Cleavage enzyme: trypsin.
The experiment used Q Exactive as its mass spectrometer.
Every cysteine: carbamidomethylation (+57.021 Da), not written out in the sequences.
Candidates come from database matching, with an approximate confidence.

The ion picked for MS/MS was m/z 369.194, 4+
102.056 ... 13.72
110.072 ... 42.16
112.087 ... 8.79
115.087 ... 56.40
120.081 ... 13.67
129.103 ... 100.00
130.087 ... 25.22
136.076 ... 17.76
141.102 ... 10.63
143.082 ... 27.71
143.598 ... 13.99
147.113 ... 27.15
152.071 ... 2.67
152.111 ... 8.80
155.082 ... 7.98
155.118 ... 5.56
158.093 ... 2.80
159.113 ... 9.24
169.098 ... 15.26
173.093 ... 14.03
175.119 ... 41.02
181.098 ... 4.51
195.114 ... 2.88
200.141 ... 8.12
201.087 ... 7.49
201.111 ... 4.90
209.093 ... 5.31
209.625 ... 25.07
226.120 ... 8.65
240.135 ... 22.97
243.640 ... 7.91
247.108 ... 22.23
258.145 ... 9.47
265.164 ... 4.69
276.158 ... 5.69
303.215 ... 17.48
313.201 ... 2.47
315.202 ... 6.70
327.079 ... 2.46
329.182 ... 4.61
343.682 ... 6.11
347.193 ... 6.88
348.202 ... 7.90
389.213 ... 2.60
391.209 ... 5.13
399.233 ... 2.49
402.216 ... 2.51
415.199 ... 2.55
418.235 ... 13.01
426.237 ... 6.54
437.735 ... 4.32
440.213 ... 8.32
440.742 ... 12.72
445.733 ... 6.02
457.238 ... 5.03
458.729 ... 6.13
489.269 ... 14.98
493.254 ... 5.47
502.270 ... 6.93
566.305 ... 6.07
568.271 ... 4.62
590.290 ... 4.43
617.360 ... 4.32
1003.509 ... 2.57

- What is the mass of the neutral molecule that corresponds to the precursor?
  Multiplying (m/z − 1.00728) by 4 gives a neutral mass of 1472.747 Da.

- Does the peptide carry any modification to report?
  No, nothing to report.

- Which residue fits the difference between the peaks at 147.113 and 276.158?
  Spacing 129.045 -> glutamate (E), residue mass 129.043.

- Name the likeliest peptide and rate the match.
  {"AAAEKEAADKAAAEK": 0.99}

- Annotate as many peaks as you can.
  102.056  immonium E
115.087  a2
129.103  y1-H2O
130.087  y1-NH3
143.082  b2
147.113  y1
258.145  y2-H2O
276.158  y2
329.182  y3-H2O
347.193  y3
402.216  y8^2
418.235  y4
437.735  y9^2
489.269  y5
493.254  b10^2
566.305  y11^2
617.360  y6
1003.509  y10

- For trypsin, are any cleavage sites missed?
  After K5 and K10; 2 in total.

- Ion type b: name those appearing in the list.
  b2 and b10.

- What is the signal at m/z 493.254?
  The ion at m/z 493.254 is b10^2, corresponding to the first 10 residues (AAAEKEAADK), charge 2+.

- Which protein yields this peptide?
  MIF4G domain-containing protein (NCU07868, U9WGE0), residues 653 to 667.